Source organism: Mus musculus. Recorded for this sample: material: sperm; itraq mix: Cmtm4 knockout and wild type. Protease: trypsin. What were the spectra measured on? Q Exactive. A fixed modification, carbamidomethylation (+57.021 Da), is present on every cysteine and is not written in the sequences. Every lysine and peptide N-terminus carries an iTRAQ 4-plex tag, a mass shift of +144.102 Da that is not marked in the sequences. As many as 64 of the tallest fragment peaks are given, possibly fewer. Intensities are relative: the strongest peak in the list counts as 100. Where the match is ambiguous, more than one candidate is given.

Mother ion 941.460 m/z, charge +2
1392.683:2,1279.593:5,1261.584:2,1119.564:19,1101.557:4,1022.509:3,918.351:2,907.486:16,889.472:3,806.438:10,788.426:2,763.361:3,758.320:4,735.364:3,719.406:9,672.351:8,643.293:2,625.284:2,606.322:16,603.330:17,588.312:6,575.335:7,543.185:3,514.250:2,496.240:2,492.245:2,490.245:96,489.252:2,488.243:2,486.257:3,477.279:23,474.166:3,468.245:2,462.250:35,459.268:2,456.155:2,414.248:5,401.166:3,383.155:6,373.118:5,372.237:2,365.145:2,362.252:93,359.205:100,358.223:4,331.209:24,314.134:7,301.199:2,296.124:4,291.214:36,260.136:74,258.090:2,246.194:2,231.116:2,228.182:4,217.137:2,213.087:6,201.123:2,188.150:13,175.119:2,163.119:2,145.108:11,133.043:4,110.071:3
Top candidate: DVMICPDTSLEDAK
Certainty: 99%
Other candidates: none
Modifications: only the fixed ones
Theoretical neutral mass: 1880.9103 Da
Matched intensity: 89%
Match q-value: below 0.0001
Source protein: Parkinson disease protein 7 homolog (Park7, Q99LX0)
Organism: Mus musculus
Measured neutral mass: 1880.905 Da
Fragment ions: 291.21 is y(1) +K, 362.25 is y(2) +A, 477.28 is y(3) +D, 606.32 is y(4) +E, 719.41 is y(5) +L, 806.44 is y(6) +S, 907.49 is y(7) +T, 1022.51 is y(8) +D, 1119.56 is y(9) +P, 1279.59 is y(10) +C, 1392.68 is y(11) +I, 260.14 is b(1) +D, 359.21 is b(2) +V, 490.25 is b(3) +M, 603.33 is b(4) +I, 763.36 is b(5) +C, 459.27 is y(3)-18, 588.31 is y(4)-18, 788.43 is y(6)-18, 889.47 is y(7)-18, 1101.56 is y(9)-18, 1261.58 is y(10)-18, 331.21 is a(2), 462.25 is a(3), 575.34 is a(4), 735.36 is a(5), 201.12 is int SL, 213.09 is int PD, 231.12 is int VM, 258.09 is int CP, 296.12 is int PDT-18, 314.13 is int PDT, 373.12 is int CPD, 401.17 is int PDTS, 474.17 is int CPDT, 514.25 is int PDTSL, 643.29 is int PDTSLE, 133.04 is imm C(cam), 145.11 is tag ion